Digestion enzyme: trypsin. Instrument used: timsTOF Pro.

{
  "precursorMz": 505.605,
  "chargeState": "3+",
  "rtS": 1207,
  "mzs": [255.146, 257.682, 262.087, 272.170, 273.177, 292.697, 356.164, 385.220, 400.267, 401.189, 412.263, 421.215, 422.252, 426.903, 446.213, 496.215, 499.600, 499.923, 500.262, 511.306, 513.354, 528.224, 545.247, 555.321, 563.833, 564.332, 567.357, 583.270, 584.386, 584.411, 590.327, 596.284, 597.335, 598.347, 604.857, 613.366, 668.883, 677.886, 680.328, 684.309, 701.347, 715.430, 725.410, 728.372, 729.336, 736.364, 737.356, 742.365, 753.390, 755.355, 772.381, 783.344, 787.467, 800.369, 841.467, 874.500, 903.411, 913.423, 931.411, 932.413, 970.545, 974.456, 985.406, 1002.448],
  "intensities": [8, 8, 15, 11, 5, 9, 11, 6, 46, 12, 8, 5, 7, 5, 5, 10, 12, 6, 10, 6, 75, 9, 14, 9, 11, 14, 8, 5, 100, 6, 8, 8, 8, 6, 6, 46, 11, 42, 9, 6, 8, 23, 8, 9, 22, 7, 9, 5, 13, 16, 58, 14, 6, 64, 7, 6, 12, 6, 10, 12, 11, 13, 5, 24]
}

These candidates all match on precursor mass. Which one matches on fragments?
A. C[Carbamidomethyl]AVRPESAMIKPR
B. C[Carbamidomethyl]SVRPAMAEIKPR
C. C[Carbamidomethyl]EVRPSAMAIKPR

C fits best.

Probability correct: 99%
Labelled peaks: 584.386 [y5], 513.354 [y4], 800.369 [b7], 772.381 [a7], 613.366 [y11²⁺], 400.267 [y3], 677.886 [y12²⁺], 1002.448 [b9], 715.430 [y6], 729.336 [b6], 262.087 [a2], 545.247 [b4], 783.344 [b7-NH3], 564.332 [y10²⁺ isotope], 974.456 [a9], 499.600 [prec-H2O³⁺], 903.411 [a8], 668.883 [y12-H2O²⁺], 356.164 [b6-H2O²⁺], 272.170 [y2], 563.833 [y10²⁺], 970.545 [y9], 500.262 [prec-NH3³⁺ isotope], 931.411 [b8], 528.224 [b4-NH3], 292.697 [y5²⁺], 555.321 [y10-NH3²⁺], 567.357 [y5-NH3], 255.146 [y2-NH3], 385.220 [y7-NH3²⁺], 604.857 [y11-NH3²⁺], 499.923 [prec-NH3³⁺], 985.406 [b9-NH3]